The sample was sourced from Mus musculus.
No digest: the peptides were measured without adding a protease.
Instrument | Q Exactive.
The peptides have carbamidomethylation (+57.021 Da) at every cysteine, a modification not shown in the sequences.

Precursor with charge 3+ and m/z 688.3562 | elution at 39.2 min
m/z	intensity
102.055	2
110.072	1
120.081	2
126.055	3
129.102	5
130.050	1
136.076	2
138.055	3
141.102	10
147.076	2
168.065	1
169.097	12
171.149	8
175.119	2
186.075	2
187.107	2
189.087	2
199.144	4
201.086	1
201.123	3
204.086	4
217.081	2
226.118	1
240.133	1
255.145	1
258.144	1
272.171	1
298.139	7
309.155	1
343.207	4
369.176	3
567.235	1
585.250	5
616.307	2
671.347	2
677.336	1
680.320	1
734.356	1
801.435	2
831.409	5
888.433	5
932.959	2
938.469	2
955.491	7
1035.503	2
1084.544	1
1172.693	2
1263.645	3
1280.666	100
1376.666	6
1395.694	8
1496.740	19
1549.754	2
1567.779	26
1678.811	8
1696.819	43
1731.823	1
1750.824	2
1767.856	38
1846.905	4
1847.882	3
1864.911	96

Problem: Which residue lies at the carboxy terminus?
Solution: It is arginine (R).

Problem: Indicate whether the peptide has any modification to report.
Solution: Modifications to report: none.

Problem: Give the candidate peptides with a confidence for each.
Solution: VVPAEATDPVEQRAQEAPR (firm)

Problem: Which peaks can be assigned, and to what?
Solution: y11 1280.666 | y17 1864.911 | y15 1696.819 | y16 1767.856 | y14 1567.779 | y13 1496.740 | internal PA 169.097 | internal PA-CO 141.102 | a2 171.149 | y12 1395.694 | y15-H2O 1678.811 | internal PAE 298.139 | internal PAEATD 585.250 | y3 343.207 | b2 199.144 | y17-H2O 1846.905 | y11-NH3 1263.645 | y17-NH3 1847.882 | internal PAEA 369.176 | y17++ 932.959 | internal TD 217.081 | internal TD-CO 189.087 | y6 671.347 | E immonium 102.055 | y14-H2O 1549.754 | y16-NH3 1750.824 | y1 175.119 | internal AE 201.086 | y2-NH3 255.145 | y9 1084.544 | y2 272.171

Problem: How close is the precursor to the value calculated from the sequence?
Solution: That is an error of +1.2 ppm, since the calculated m/z is 688.3554.

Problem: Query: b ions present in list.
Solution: b2.

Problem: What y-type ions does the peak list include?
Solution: y1, y2, y3, y6, y9, y11, y12, y13, y14, y15, y16 and y17.